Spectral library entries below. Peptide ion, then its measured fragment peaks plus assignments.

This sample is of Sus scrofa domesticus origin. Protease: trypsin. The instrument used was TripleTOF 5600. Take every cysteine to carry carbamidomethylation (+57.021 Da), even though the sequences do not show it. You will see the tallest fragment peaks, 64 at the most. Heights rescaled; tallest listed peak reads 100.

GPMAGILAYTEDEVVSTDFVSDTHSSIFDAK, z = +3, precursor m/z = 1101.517
• 3302.5344 = 15 precursor
• 2946.3950 = 15 y_27
• 2776.2854 = 39 y_25
• 2663.2029 = 25 y_24
• 2592.1702 = 26 y_23
• 2429.1052 = 19 y_22
• 1453.6896 = 42 y_13
• 1447.6755 = 20 b_14
• 1348.6188 = 29 b_13
• 1306.6277 = 35 y_12
• 1207.5586 = 100 y_11
• 1189.5476 = 14 y_11-H2O
• 1120.5284 = 31 y_10
• 1077.4526 = 12
• 1006.5146 = 14
• 1005.4926 = 51 y_9
• 990.4105 = 34
• 907.3964 = 11
• 904.4516 = 35 y_8
• 903.3972 = 20
• 874.4444 = 18 b_9
• 808.3310 = 20
• 790.3167 = 11
• 767.3963 = 49 y_7
• 728.3191 = 11
• 711.3839 = 39 b_8
• 710.3030 = 12
• 680.3632 = 29 y_6
• 640.3543 = 36 b_7
• 638.2314 = 16
• 612.3521 = 18 a_7
• 598.2990 = 22
• 574.2363 = 17
• 556.2280 = 18
• 527.2648 = 61 b_6
• 510.1945 = 15
• 509.2546 = 29 b_6-H2O
• 509.1851 = 13 YTED internal
• 499.2706 = 75 a_6
• 482.2437 = 16
• 480.2457 = 27 y_4
• 475.1668 = 30 TEDE internal
• 451.2650 = 14
• 442.2496 = 13
• 425.2172 = 23 HSSI internal
• 414.1830 = 44 b_5
• 357.1569 = 32 b_4
• 354.1864 = 17
• 346.1200 = 18
• 344.1426 = 23 DEV internal
• 338.1790 = 17
• 333.1756 = 17 y_3
• 304.1180 = 14
• 286.1175 = 30 b_3
• 268.1132 = 18 b_3-H2O
• 245.0760 = 12 ED internal
• 229.0981 = 12
• 226.1169 = 16
• 223.1450 = 14
• 218.1500 = 26 y_2
• 201.1165 = 12
• 155.0816 = 15 b_2
• 136.0756 = 11 Y immonium
• 127.0870 = 12 a_2
Assignment confidence: secure

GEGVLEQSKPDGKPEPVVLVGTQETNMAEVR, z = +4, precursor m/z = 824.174
• 2059.1125 = 11 b_20
• 1960.0380 = 17 b_19
• 1846.9742 = 14 b_18
• 1316.6343 = 10 y_12-H2O
• 1236.5549 = 11
• 1235.5768 = 35 y_11
• 1217.5587 = 20 y_11-H2O
• 1178.5520 = 11 y_10
• 1077.4943 = 26 y_9
• 1060.4860 = 14 y_9-NH3
• 1032.5596 = 11
• 949.4444 = 47 y_8
• 931.4903 = 10
• 820.3970 = 42 y_7
• 806.4613 = 15
• 789.4326 = 15
• 776.3987 = 11 b_15++
• 767.4472 = 11
• 719.3503 = 22 y_6
• 678.3621 = 38
• 660.3505 = 35
• 650.3673 = 40
• 633.3431 = 17
• 632.3491 = 15
• 620.3810 = 43
• 605.3125 = 22 y_5
• 579.2955 = 46
• 576.3147 = 13
• 563.3564 = 30
• 561.2795 = 63
• 551.3007 = 100
• 534.2662 = 15
• 533.2900 = 16
• 520.2493 = 12
• 477.2491 = 30
• 474.2683 = 26 y_4
• 466.2110 = 27 y_8-H2O++
• 449.2557 = 22
• 438.2137 = 27
• 432.2282 = 14
• 431.1731 = 13
• 421.1932 = 15
• 416.2876 = 61
• 409.1830 = 13
• 404.2325 = 15
• 403.2286 = 12 y_3
• 381.1905 = 10
• 375.2097 = 14
• 364.1680 = 21
• 359.2672 = 17
• 347.2082 = 15
• 343.1609 = 12 b_4
• 330.1826 = 27
• 318.1844 = 15
• 315.1668 = 13 a_4
• 274.1841 = 17 y_2
• 273.1609 = 15
• 262.1175 = 28
• 246.1786 = 21
• 245.1647 = 19
• 244.0944 = 13 b_3
• 205.0980 = 18
• 147.1122 = 11
• 120.0811 = 12
Assignment confidence: secure

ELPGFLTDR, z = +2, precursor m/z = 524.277
• 1383.7054 = 14
• 1376.5325 = 1
• 1169.5881 = 2
• 1112.5220 = 2
• 1066.4874 = 2
• 999.4276 = 2
• 967.4600 = 6
• 941.4750 = 2
• 934.5166 = 7
• 906.4475 = 2
• 897.4551 = 4
• 895.4885 = 2
• 884.5269 = 2
• 873.5275 = 3
• 865.4437 = 6
• 835.4587 = 38
• 830.3935 = 4
• 820.4462 = 5
• 805.4236 = 89 y_7
• 760.4476 = 12
• 759.4462 = 9
• 752.3621 = 6
• 720.4243 = 27
• 717.3190 = 6
• 708.3691 = 64 y_6
• 705.3167 = 6
• 694.3906 = 8
• 693.3749 = 7
• 692.8616 = 4
• 663.3417 = 6
• 651.3461 = 18 y_5
• 646.4144 = 30
• 645.4115 = 18
• 636.3257 = 5
• 568.2585 = 6
• 562.2767 = 5
• 547.3239 = 6
• 510.2897 = 5
• 504.2786 = 16 y_4
• 475.2856 = 7
• 461.2375 = 6
• 439.2209 = 11
• 403.2135 = 100 y_7++
• 391.1917 = 12 y_3
• 347.2267 = 5
• 322.1910 = 10
• 302.1438 = 6
• 272.1730 = 5
• 261.1592 = 5 FL internal
• 243.1334 = 6 b_2
• 228.1343 = 7
• 215.1404 = 29 a_2
• 213.1598 = 8
• 213.0917 = 5
• 197.1305 = 7
• 187.1099 = 3
• 185.1680 = 5
• 183.1466 = 3
• 175.1165 = 6 y_1
• 159.1133 = 13
• 155.0823 = 8 PG internal
• 127.0853 = 4 PG-CO internal
• 120.0798 = 8 F immonium
Assignment confidence: secure

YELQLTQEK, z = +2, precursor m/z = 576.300
• 1463.7698 = 3
• 1394.7300 = 3
• 1080.4939 = 6
• 988.5273 = 31 y_8
• 876.4480 = 6 b_7
• 860.4561 = 9
• 859.4890 = 100 y_7
• 842.3842 = 8
• 841.4713 = 6 y_7-H2O
• 830.4251 = 9
• 821.4381 = 9
• 818.4387 = 6
• 817.4589 = 9
• 746.4041 = 28 y_6
• 729.3861 = 9
• 728.3936 = 9 y_6-H2O
• 704.3278 = 9
• 622.3139 = 9
• 618.3524 = 40 y_5
• 600.3130 = 13
• 570.6183 = 10
• 541.2253 = 9
• 539.3238 = 25
• 534.2549 = 14 b_4
• 506.2563 = 12
• 505.2619 = 53 y_4
• 486.9134 = 9
• 386.2088 = 13
• 359.1546 = 6 TQE internal
• 332.1996 = 6
• 325.1828 = 6
• 293.1136 = 53 b_2
• 265.1194 = 56 a_2
• 235.1349 = 6
• 230.1124 = 9 TQ internal
• 221.1117 = 6
• 208.1117 = 6
• 202.0873 = 16
• 187.1196 = 6
• 186.1288 = 6
• 169.0914 = 6
• 147.1141 = 6 y_1
• 136.0749 = 25 Y immonium
Assignment confidence: secure